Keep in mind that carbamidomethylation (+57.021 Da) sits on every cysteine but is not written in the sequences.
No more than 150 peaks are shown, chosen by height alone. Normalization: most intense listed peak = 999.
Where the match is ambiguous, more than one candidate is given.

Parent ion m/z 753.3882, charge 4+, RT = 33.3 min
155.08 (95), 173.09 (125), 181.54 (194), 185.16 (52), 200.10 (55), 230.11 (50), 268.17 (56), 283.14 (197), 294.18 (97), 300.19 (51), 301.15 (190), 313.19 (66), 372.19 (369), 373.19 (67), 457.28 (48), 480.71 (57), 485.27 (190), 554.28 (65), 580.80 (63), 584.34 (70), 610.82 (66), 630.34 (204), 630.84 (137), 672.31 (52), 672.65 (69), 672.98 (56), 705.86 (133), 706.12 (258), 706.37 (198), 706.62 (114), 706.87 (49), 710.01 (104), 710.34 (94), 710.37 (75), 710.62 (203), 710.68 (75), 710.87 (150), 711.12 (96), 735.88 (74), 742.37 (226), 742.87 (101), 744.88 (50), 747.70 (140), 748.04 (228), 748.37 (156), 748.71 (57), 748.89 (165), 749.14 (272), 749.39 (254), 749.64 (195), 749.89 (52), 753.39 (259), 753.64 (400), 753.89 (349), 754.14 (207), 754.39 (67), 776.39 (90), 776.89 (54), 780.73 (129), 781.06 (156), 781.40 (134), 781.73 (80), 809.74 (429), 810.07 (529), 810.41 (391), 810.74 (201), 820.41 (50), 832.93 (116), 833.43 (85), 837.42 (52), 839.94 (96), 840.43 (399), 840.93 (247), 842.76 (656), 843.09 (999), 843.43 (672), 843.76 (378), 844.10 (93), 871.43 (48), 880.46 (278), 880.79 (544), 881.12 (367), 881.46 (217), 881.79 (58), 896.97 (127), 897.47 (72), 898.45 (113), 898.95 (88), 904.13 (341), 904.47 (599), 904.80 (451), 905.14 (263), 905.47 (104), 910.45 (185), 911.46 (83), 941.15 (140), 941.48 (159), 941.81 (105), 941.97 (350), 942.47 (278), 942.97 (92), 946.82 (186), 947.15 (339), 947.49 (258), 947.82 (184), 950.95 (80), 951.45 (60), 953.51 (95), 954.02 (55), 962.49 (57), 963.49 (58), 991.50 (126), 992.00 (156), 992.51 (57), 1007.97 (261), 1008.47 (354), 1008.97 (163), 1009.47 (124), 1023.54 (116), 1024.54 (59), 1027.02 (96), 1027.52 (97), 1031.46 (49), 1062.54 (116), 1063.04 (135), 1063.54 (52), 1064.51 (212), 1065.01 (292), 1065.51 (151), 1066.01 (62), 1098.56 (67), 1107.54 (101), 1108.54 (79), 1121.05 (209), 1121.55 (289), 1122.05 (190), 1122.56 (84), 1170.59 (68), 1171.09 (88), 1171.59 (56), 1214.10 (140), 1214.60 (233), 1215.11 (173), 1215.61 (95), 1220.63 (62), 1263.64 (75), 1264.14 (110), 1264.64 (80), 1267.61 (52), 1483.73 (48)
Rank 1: ATQAIVSVLLNCTHQDVHLGETLSEFK (firm)
Modified residues: only the fixed ones; Molecular formula: C131H212N36O43S; Theoretical neutral mass: 3009.5230 Da; Precursor error: +0.2 ppm; Bond coverage: 16 of 26; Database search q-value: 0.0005; Protein: Ubiquitin carboxyl-terminal hydrolase isozyme L5 (UCHL5, Q9Y5K5); Position in protein: 89-115; Taxon: Homo sapiens; Residues the ladder does not order: A1-T2, C12-T13, H14-D16, G20-E25, F26-K27
Annotated peaks:
294.18,y2
910.45,y8
1023.54,y9
580.80,y10++
630.34,y11++
820.41,y14++
950.95,y16++
1007.97,y17++
672.31,y17+++
1064.51,y18++
710.01,y18+++
1121.05,y19++
747.70,y19+++
1170.59,y20++
780.73,y20+++
1214.10,y21++
809.74,y21+++
1263.64,y22++
842.76,y22+++
880.46,y23+++
904.13,y24+++
946.82,y25+++
710.37,y25++++
173.09,b2
301.15,b3
372.19,b4
485.27,b5
584.34,b6
155.08,b2-H2O
283.14,b3-H2O
457.28,a5
748.89,p-H2O++++
749.14,p-NH3++++
753.39,p++++
200.10,internal QA
230.11,internal TQ
300.19,internal IVS
313.19,internal QAI
373.19,b4 isotope
630.84,y11++ isotope
672.65,y17+++ isotope
672.98,y17+++ 2nd isotope
710.34,y18+++ isotope
710.62,y25++++ isotope
710.68,y18+++ 2nd isotope
710.87,y25++++ 2nd isotope
711.12,y25++++ 3rd isotope
748.04,y19+++ isotope
748.37,y19+++ 2nd isotope
748.71,y19+++ 3rd isotope
749.39,p-NH3++++ isotope
749.64,p-NH3++++ 2nd isotope
749.89,p-NH3++++ 3rd isotope
753.64,p++++ isotope
753.89,p++++ 2nd isotope
754.14,p++++ 3rd isotope
781.06,y20+++ isotope
781.40,y20+++ 2nd isotope
781.73,y20+++ 3rd isotope
810.07,y21+++ isotope
810.41,y21+++ 2nd isotope
810.74,y21+++ 3rd isotope
843.09,y22+++ isotope
843.43,y22+++ 2nd isotope
843.76,y22+++ 3rd isotope
880.79,y23+++ isotope
881.12,y23+++ 2nd isotope
881.46,y23+++ 3rd isotope
904.47,y24+++ isotope
904.80,y24+++ 2nd isotope
905.14,y24+++ 3rd isotope
911.46,y8 isotope
947.15,y25+++ isotope
947.49,y25+++ 2nd isotope
947.82,y25+++ 3rd isotope
951.45,y16++ isotope
1008.47,y17++ isotope
1008.97,y17++ 2nd isotope
1009.47,y17++ 3rd isotope
1024.54,y9 isotope
1065.01,y18++ isotope
1065.51,y18++ 2nd isotope
1066.01,y18++ 3rd isotope
1121.55,y19++ isotope
1122.05,y19++ 2nd isotope
1122.56,y19++ 3rd isotope
1171.09,y20++ isotope
1171.59,y20++ 2nd isotope
1214.60,y21++ isotope
1215.11,y21++ 2nd isotope
1215.61,y21++ 3rd isotope
1264.14,y22++ isotope
1264.64,y22++ 2nd isotope

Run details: The analysed material came from Homo sapiens. Cells crosslinked with SDA and UV, streptavidin pull-down, TEV elution, digestion; peptides fractionated by size exclusion (Superdex 30) then SCX; Orbitrap Eclipse, BoxCar acquisition, optional FAIMS. The sample was digested using trypsin. These spectra were measured on Orbitrap Eclipse.